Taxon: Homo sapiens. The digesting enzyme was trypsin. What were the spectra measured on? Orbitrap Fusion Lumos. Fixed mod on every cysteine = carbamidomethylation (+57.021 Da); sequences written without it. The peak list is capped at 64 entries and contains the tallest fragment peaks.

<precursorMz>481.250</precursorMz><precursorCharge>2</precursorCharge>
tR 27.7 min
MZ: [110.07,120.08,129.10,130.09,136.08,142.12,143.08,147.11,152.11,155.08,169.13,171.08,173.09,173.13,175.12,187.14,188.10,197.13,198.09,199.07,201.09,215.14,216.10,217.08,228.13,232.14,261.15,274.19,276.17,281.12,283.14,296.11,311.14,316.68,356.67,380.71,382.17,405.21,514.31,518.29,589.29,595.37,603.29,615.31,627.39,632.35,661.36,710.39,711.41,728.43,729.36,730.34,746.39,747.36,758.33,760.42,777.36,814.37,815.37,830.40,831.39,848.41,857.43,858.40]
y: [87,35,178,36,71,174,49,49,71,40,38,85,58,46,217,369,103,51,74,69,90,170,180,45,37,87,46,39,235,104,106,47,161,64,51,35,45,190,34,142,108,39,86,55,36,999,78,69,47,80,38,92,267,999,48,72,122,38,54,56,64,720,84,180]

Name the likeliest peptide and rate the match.
LTDNLETR 99%

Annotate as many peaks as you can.
ion	m/z
y6+	747.36
y7+	848.41
a2+	187.14
y2+	276.17
y1+	175.12
y3+	405.21
b2+	215.14
y4+	518.29
y6-NH3+	730.34
internal-TD-H2O	199.07
y7-H2O+	830.40
y5-NH3+	615.31
b2-H2O+	197.13
internal-TD	217.08
internal-NL	228.13

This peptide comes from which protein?
Myelin regulatory factor (MYRF, Q9Y2G1), residues 688 to 695.